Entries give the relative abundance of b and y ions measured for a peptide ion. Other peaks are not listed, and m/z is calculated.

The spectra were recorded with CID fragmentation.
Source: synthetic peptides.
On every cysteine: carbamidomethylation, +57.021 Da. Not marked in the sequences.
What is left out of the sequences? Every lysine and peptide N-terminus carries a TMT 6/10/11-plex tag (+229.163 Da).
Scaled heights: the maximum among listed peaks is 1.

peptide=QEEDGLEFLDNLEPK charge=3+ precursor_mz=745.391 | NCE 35
358.229/0.027 b1+
376.276/0.133 y1+
472.766/0.107 y6++
473.328/1.000 y2+
487.271/0.027 b2+
529.308/0.053 y7++
602.371/0.373 y3+
616.314/0.040 b3+
667.364/0.027 y9++
715.455/0.133 y4+
723.906/0.173 y10++
731.341/0.067 b4+
752.416/0.013 y11++
788.362/0.027 b5+
829.498/0.027 y5+
874.451/0.013 y13++
901.446/0.080 b6+
944.525/0.040 y6+
1030.489/0.187 b7+
1177.557/0.080 b8+
1290.641/0.080 b9+
1333.720/0.040 y9+
1405.668/0.027 b10+

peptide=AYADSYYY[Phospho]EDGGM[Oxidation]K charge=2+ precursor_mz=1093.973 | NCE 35
376.276/0.090 y1+
464.271/0.130 b2+
523.311/0.020 y2+
535.308/0.100 b3+
580.333/0.030 y3+
637.354/0.650 y4+
650.335/0.910 b4+
737.367/0.120 b5+
752.381/0.200 y5+
881.424/0.060 y6+
900.430/0.160 b6+
943.873/0.010 y13++
1063.493/0.250 b7+
1124.453/0.060 y7+
1287.517/0.090 y8+
1306.523/0.110 b8+
1435.566/0.260 b9+
1450.580/0.040 y9+
1537.612/0.390 y10+
1550.593/1.000 b10+
1607.614/0.040 b11+
1652.639/0.040 y11+
1664.635/0.020 b12+
1723.676/0.040 y12+
1811.671/0.030 b13+
1886.739/0.030 y13+

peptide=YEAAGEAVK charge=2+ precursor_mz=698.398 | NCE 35
376.276/1.000 y1+
393.234/0.290 b1+
437.763/0.010 y7++
475.344/0.290 y2+
522.276/0.840 b2+
546.381/0.870 y3+
593.313/0.570 b3+
664.350/0.690 b4+
675.424/0.600 y4+
721.372/0.220 b5+
732.445/0.730 y5+
803.482/0.620 y6+
850.414/0.810 b6+
874.520/0.860 y7+
921.452/0.630 b7+
1003.562/0.380 y8+
1020.520/0.680 b8+

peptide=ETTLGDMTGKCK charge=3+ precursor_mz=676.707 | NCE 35
359.213/0.090 b1+
376.276/0.110 y1+
447.286/0.020 y3++
460.260/0.030 b2+
475.797/0.030 y4++
526.320/0.090 y5++
536.306/0.090 y2+
561.308/0.100 b3+
591.841/1.000 y6++
649.354/0.080 y7++
731.414/0.020 b5+
734.407/0.120 y9++
746.908/0.090 b10++
784.931/0.100 y10++
826.923/0.050 b11++
835.455/0.270 y11++
846.441/0.470 b6+
893.564/0.010 y3+
950.586/0.050 y4+
977.481/0.030 b7+
1051.633/0.020 y5+
1078.529/0.020 b8+
1182.674/0.010 y6+
1354.722/0.020 y8+